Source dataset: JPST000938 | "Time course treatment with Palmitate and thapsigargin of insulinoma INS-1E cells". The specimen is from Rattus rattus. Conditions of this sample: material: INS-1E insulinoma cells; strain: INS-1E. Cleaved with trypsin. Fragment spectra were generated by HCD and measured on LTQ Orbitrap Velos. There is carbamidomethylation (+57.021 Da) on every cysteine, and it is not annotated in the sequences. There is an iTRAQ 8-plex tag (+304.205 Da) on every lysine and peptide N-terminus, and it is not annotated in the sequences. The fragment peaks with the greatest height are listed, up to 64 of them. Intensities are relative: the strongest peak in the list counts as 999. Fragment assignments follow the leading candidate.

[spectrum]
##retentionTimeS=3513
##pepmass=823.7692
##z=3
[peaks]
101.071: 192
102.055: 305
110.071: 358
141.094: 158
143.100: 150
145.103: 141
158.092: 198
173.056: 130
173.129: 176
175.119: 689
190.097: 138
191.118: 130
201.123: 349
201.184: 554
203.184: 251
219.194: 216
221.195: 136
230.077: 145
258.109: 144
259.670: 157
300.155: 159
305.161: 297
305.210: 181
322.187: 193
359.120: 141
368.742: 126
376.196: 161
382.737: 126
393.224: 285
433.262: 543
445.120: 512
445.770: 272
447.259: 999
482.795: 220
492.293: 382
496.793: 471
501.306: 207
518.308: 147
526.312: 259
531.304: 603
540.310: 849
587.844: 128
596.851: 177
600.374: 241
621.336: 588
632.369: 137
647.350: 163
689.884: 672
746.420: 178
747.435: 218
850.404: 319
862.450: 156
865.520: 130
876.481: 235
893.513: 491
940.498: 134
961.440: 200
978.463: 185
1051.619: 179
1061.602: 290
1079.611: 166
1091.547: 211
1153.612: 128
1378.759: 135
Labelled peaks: imm(Q) = 101.071, imm(E) = 102.055, y1-NH3 = 158.092, int. SL-CO = 173.129, y1 = 175.119, int. SL = 201.123, int. ND = 230.077, b2++ = 259.670, int. LAD = 300.155, y2-NH3 = 305.161, tag ion = 305.210, y2 = 322.187, int. NDE = 359.120, y3-NH3 = 376.196, b4++ = 382.737, y3 = 393.224, b5++ = 447.259, y4 = 492.293, b6++ = 496.793, b2-NH3 = 501.306, b7-H2O++ = 531.304, b7++ = 540.310, b8-H2O++ = 587.844, b8++ = 596.851, b3-NH3 = 600.374, y5 = 621.336, b9++ = 632.369, b10++ = 689.884, b11++ = 746.420, b4-NH3 = 747.435, y7 = 850.404, a5 = 865.520, b5-NH3 = 876.481, b5 = 893.513, y8-NH3 = 961.440, y8 = 978.463, a7 = 1051.619, b7-H2O = 1061.602, b7 = 1079.611, y9 = 1091.547, b10 = 1378.759
Putative peptide: GRVFEVSLADLQNDEVAFR
Estimated confidence: confident
Mass error: -4.4 ppm
Share of listed intensity explained: 70%
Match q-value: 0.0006
Measured neutral mass: 2468.286 Da